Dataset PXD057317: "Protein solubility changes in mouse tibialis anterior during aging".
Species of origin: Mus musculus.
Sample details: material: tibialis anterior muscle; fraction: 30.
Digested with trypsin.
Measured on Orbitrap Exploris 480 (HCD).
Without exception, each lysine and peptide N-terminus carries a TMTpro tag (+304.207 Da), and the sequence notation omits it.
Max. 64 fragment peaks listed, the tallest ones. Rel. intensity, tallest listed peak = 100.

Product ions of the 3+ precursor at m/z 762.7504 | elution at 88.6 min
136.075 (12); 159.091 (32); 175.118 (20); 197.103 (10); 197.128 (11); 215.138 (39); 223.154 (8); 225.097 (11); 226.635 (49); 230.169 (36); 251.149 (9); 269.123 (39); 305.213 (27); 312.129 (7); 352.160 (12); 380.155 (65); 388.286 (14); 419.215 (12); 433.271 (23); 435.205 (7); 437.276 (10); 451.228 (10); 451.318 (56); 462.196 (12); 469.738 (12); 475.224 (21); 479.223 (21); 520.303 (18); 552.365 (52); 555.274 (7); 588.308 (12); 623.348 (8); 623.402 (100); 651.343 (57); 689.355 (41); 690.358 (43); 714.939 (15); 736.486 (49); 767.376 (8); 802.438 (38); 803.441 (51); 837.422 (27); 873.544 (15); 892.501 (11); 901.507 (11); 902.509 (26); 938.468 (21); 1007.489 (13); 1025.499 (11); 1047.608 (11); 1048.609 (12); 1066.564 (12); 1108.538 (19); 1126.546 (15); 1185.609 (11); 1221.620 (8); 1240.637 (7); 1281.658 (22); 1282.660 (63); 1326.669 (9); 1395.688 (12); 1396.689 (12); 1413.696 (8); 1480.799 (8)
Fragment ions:
451.318,y1 +K
552.365,y2 +T
623.402,y3 +A
736.486,y4 +L
873.544,y5 +H
437.276,y5++
1047.608,y7 +SS
433.271,b1 +Q
520.303,b2 +S
651.343,b3 +M
837.422,b4 +W
938.468,b5 +T
1025.499,b6 +S
1126.546,b7 +T
1326.669,b9 +IS
1413.696,b10 +S
1007.489,b6-H2O
1108.538,b7-H2O
1221.620,b8-H2O
1395.688,b10-H2O
623.348,a3
197.103,internal SH-CO
197.128,internal TI-H2O
215.138,internal TI
223.154,internal HL-CO
225.097,internal SH
251.149,internal HL
312.129,internal SSH
159.091,immonium W
305.213,intact tag
1048.609,y7 isotope
1396.689,b10-H2O isotope
Candidate: QSMWTSTISSHLATK
Match confidence: 99%
Calculated mass: 2285.2335 Da
Bond coverage: 14 of 14
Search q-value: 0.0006
Source protein: Dihydropteridine reductase (Qdpr, Q8BVI4)
Neutral mass: 2285.229 Da
Residues the ladder does not order: none